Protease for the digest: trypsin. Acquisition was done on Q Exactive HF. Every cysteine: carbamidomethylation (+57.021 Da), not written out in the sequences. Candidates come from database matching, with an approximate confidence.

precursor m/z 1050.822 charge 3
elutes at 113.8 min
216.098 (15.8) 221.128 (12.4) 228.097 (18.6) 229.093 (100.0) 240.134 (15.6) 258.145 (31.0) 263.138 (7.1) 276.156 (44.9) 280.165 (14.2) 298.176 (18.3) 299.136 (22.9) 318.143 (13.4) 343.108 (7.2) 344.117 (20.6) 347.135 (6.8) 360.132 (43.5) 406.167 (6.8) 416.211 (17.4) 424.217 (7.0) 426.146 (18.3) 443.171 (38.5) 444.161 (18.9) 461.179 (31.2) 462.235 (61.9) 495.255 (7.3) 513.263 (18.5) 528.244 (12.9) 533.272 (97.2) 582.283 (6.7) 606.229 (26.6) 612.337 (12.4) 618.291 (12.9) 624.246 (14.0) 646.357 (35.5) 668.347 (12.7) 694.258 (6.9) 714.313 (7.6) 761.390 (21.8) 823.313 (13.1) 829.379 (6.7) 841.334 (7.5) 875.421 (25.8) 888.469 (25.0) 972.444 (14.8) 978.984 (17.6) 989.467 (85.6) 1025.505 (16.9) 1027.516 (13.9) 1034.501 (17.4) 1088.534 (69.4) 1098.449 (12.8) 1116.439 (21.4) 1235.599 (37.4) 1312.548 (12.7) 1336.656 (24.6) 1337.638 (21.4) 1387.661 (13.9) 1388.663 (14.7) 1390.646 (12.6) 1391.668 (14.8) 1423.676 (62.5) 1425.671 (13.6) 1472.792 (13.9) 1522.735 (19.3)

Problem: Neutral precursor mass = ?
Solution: 3149.444 Da; that is (m/z − 1.00728) times 3.

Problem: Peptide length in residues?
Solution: 29 residues long.

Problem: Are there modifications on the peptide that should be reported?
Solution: No, nothing to report.

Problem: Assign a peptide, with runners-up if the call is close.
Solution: NNMTYSFGNSPVTGSAVSTFVNNDIAWEK [high]

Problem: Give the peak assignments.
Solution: y2 at 276.156, y3 at 462.235, y4 at 533.272, y5 at 646.357, y6 at 761.390, y7 at 875.421, y8 at 989.467, y9 at 1088.534, y10 at 1235.599, y11 at 1336.656, y12 at 1423.676, y13 at 1522.735, b2 at 229.093, b3 at 360.132, b4 at 461.179, b5 at 624.246, b10 at 1116.439, b12 at 1312.548, y2-H2O at 258.145, y8-NH3 at 972.444, y26-NH3²⁺ at 1387.661, b3-NH3 at 343.108, b4-H2O at 443.171, b4-NH3 at 444.161, b5-H2O at 606.229, b6-NH3 at 694.258, b7-NH3 at 841.334, b10-H2O at 1098.449, int. GSA at 216.098, int. PVT-H2O at 280.165, int. PVT at 298.176, int. NSP at 299.136, int. NND at 344.117, int. NMT at 347.135, int. PVTGSA at 513.263

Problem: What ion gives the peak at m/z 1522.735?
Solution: m/z: 1522.735 | Ion: y13 | Description: the last 13 residues (VSTFVNNDIAWEK), charge 1+

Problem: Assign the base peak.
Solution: m/z: 229.093 | Ion: b2 | Description: the first 2 residues (NN), charge 1+

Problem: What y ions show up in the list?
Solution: y2, y3, y4, y5, y6, y7, y8, y9, y10, y11, y12 and y13.

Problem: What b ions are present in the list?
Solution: b2, b3, b4, b5, b10 and b12.